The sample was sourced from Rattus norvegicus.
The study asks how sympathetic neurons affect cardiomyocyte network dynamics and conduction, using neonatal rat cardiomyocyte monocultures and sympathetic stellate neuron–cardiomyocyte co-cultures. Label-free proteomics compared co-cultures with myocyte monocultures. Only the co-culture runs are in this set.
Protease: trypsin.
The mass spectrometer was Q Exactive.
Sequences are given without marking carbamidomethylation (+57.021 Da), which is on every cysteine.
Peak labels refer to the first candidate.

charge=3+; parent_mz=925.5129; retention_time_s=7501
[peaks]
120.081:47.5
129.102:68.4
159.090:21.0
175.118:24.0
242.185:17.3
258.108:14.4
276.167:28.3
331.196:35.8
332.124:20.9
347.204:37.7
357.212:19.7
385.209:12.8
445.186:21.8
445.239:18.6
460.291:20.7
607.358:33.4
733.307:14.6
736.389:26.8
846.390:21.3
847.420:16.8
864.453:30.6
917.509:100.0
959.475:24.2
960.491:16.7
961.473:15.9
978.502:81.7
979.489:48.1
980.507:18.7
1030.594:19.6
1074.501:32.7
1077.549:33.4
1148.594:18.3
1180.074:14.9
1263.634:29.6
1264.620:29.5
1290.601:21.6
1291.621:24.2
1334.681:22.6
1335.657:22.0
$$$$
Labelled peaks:
  331.20 y(3) +PSK
  445.24 y(4) +N
  917.51 y(8)
  1030.59 y(9) +I
  242.19 b(2) +LK
  357.21 b(3) +D
  129.10 y(1)-18
  864.45 b(15)-17^2
  120.08 immonium F
Match: LKDIASEFKEQLQTLIPYVLNPSK
Match probability: 90%
Modified residues: none | Calculated monoisotopic mass: 2773.5266 Da | Error: -3.5 ppm | Bonds covered: 6 of 23 | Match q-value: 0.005 | Precursor neutral mass: 2773.517 Da | Stretches of unproven order: L1-K2, I4-L15, P17-L20, P22-K24